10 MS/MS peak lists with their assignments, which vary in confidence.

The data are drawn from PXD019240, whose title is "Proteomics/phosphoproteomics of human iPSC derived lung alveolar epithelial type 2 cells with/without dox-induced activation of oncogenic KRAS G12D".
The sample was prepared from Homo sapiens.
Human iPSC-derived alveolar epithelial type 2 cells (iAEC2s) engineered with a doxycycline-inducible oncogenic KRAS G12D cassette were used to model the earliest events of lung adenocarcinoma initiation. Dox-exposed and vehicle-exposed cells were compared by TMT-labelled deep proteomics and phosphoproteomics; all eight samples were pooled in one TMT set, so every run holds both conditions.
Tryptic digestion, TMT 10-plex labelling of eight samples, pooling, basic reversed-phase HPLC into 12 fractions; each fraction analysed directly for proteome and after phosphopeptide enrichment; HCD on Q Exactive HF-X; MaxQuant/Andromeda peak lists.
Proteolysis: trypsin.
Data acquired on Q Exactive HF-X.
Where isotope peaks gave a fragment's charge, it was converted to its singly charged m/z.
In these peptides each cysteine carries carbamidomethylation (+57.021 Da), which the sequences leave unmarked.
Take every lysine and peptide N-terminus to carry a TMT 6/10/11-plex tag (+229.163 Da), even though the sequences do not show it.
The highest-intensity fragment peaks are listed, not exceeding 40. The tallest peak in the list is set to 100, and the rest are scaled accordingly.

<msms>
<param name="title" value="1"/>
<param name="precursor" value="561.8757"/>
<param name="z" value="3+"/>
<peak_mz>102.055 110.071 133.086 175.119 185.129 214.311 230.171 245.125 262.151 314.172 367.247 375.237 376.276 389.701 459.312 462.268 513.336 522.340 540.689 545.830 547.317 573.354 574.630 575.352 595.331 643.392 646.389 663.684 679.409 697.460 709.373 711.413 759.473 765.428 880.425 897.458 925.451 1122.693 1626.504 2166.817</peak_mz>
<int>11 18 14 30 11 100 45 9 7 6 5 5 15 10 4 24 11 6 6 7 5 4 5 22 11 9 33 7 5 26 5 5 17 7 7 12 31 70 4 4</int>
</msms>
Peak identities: -
Proposed peptides: no reliable match
Measured neutral mass: 1682.605 Da

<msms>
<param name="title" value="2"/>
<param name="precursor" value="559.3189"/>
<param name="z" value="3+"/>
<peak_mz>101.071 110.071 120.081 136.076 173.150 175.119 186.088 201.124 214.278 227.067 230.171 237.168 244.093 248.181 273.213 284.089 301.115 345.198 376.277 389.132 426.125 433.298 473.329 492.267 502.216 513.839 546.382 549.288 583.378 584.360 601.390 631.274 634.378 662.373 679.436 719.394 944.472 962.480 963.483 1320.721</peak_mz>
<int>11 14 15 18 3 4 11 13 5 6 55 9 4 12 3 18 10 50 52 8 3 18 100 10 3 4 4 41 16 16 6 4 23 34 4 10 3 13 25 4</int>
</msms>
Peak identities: -
Proposed peptides: unidentified
Measured neutral mass: 1674.935 Da

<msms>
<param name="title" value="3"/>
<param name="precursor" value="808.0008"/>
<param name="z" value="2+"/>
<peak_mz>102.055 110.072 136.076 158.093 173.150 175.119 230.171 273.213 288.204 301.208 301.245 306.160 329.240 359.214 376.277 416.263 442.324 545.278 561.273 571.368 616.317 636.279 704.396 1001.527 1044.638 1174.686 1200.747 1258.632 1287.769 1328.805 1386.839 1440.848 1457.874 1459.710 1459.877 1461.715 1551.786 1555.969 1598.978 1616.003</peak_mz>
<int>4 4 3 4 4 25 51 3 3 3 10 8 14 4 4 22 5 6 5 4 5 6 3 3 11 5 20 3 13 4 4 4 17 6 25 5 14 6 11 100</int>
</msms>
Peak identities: 230.171 is intact tag, 175.119 is y1, 416.263 is y3, 329.240 is b1, 1044.638 is y7, 301.245 is a1, 442.324 is b2, 571.368 is b3, 102.055 is E immonium, 158.093 is y1-NH3, 288.204 is y2
Proposed peptides:
#1 VIEGKVDQIR	probable
Elemental formula: C66[13C]8H129N17[15N]2O20
Error: +0.0 ppm
Measured neutral mass: 1613.987 Da
Residues whose order the peaks leave open: G4-D7

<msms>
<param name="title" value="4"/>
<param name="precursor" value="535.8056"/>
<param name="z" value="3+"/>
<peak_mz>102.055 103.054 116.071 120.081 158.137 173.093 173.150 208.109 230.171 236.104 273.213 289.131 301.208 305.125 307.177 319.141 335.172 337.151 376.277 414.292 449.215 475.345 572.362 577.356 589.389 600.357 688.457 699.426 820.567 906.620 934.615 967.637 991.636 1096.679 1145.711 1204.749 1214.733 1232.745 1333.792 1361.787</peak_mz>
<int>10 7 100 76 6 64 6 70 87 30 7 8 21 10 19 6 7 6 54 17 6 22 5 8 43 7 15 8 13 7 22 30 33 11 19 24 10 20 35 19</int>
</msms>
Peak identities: -
Proposed peptides: no reliable match
Measured neutral mass: 1604.395 Da

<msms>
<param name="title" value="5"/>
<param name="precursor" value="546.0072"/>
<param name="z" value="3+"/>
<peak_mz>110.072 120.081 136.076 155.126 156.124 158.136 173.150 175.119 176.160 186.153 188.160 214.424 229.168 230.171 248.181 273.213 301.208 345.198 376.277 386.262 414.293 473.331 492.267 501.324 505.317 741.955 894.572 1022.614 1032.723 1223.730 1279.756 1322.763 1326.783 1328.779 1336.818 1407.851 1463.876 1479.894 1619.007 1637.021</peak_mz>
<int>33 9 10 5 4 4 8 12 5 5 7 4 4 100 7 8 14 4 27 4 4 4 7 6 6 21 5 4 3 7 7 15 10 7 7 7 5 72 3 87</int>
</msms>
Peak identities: 230.171 is intact tag, 376.277 is y1, 301.208 is b1, 273.213 is a1, 501.324 is b3, 414.293 is b2, 473.331 is a3, 1022.614 is y4
Proposed peptides:
#1 ALSLECKK	favoured
Measured neutral mass: 1635.000 Da

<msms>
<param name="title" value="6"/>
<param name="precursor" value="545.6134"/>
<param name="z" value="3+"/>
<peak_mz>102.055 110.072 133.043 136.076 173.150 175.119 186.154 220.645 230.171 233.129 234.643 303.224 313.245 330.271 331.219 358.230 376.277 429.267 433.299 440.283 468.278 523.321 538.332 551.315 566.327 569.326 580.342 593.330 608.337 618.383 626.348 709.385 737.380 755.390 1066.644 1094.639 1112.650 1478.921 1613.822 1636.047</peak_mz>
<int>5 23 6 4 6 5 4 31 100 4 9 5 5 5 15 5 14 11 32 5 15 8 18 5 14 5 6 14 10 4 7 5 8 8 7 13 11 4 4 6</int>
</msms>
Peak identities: 230.171 is intact tag, 110.072 is H immonium, 331.219 is y2, 468.278 is y3, 429.267 is b2, 234.643 is y3++, 175.119 is y1, 358.230 is b1, 102.055 is E immonium
Proposed peptides:
#1 QASM[Oxidation]EEVFHRR	favoured
Measured neutral mass: 1633.818 Da

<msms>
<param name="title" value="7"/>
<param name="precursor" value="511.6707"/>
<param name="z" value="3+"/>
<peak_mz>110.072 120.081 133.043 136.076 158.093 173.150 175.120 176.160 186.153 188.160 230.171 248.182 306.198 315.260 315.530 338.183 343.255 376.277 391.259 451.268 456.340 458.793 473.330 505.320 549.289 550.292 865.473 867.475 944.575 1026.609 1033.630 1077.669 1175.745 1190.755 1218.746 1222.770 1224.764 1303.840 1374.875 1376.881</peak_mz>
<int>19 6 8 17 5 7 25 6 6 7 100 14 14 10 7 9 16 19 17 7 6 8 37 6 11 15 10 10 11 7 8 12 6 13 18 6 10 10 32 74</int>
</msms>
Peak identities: 230.171 is intact tag, 376.277 is y1, 343.255 is b1, 1190.755 is y6, 1077.669 is y5, 315.260 is a1, 505.320 is y2, 456.340 is b2
Proposed peptides:
#1 LLSQKEK	uncertain
#2 ILQSKEK	outside chance
More than one peptide fits the precursor and some of the fragments.
Measured neutral mass: 1531.990 Da

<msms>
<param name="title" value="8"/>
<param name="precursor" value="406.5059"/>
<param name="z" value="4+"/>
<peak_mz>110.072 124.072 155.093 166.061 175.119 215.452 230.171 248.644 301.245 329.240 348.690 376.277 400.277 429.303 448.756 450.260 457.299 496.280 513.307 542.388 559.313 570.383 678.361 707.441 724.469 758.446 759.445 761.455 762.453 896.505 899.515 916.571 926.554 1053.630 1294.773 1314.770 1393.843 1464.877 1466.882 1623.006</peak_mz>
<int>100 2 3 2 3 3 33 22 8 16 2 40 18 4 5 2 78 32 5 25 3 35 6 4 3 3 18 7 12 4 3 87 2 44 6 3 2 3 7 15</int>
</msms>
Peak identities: -
Proposed peptides: no confident match
Measured neutral mass: 1621.994 Da

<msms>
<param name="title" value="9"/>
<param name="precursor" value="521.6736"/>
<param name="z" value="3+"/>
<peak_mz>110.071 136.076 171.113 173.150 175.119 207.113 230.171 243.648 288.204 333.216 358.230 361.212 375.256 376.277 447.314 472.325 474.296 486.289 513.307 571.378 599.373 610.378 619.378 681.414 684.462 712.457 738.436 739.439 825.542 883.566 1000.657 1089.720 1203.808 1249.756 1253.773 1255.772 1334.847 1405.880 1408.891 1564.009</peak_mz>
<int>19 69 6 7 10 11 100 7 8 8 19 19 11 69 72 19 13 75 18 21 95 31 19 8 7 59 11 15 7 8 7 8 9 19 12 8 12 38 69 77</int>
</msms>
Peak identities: 230.171 is intact tag, 376.277 is y1, 619.378 is y3, 361.212 is b1, 474.296 is b2, 1089.720 is y5, 333.216 is a1
Proposed peptides:
#1 MLLKGWK	uncertain
Measured neutral mass: 1561.999 Da

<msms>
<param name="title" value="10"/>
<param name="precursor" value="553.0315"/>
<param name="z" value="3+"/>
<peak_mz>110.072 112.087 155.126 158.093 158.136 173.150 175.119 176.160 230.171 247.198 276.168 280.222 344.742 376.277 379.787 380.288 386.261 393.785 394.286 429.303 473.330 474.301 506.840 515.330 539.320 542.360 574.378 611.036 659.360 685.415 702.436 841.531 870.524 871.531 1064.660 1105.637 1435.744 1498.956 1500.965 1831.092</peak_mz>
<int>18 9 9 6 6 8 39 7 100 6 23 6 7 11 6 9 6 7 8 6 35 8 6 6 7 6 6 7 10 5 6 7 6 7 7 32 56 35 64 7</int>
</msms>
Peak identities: -
Proposed peptides: no reliable match
Measured neutral mass: 1656.073 Da